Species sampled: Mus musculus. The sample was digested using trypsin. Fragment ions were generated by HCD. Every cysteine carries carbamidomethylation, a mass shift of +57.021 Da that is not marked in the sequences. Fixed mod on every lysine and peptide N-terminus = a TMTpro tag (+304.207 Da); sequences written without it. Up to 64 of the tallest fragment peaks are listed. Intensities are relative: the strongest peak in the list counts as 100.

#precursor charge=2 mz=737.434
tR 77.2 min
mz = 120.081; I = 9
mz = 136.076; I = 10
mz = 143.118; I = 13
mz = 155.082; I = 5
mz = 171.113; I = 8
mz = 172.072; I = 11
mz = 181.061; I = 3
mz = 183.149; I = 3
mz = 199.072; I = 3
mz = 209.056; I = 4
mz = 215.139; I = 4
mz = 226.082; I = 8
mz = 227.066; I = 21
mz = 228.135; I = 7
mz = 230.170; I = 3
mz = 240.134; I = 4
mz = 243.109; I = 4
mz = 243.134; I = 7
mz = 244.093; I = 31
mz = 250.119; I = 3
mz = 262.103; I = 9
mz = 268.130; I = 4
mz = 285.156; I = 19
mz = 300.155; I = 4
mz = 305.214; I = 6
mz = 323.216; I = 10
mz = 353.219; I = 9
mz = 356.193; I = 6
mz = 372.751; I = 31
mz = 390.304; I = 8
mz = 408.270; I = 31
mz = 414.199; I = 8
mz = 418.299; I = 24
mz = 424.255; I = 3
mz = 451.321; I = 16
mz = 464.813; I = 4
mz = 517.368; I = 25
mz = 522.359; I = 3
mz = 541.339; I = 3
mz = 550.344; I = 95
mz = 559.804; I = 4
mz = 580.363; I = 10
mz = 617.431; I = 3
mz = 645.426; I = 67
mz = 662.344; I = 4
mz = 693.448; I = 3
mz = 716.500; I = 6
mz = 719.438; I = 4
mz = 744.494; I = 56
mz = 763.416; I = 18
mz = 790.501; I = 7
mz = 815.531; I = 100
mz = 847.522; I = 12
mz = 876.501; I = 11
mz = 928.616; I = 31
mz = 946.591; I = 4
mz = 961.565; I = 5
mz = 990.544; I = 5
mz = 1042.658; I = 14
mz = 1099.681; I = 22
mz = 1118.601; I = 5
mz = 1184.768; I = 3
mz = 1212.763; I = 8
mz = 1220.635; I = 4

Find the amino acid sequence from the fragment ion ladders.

Precursor: m/z 737.434; charge: 2+; neutral mass: 1472.853 Da.

The b-ion series, read from the N-terminus, with a start of 1.007 (one proton):
b1 418.299: +417.292 = L/I with the terminal +304.21
b2 517.368: +99.069 = V
b3 645.426: +128.058 = Q
b4 744.494: +99.068 = V
b5 815.531: +71.037 = A
b6 928.616: +113.085 = L/I
b7 1042.658: +114.042 = N
b8 1099.681: +57.023 = G
b9 1212.763: +113.082 = L/I
The last b ion falls 243.09 short of MH+ minus water, which corresponds to a gap that could be D + Q, or E + N, or G + W

These singly charged ions give only part of the sequence: LVQVALNGL[gap 243.09]. L = Leu or Ile.

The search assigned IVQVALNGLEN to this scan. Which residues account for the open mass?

243.09 Da is EN, whose residues add up to 243.086.
Total: 1472.852 Da calculated, 1472.853 Da from the precursor.

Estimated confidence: 99%
Fragment matches: 815.531 is b5, 645.426 is b3, 744.494 is b4, 244.093 is y2-H2O, 928.616 is b6, 517.368 is b2, 418.299 is b1, 1099.681 is b8, 285.156 is int LNG, 1042.658 is b7, 143.118 is int VA-CO, 172.072 is int NG, 262.103 is y2, 390.304 is a1, 1212.763 is b9, 171.113 is int VA, 414.199 is y4-H2O, 228.135 is int VQ, 243.134 is int LE, 356.193 is int ALNG, 716.500 is a4, 305.214 is tag ion, 215.139 is int LE-CO, 300.155 is int GLE, 1184.768 is a9, 617.431 is a3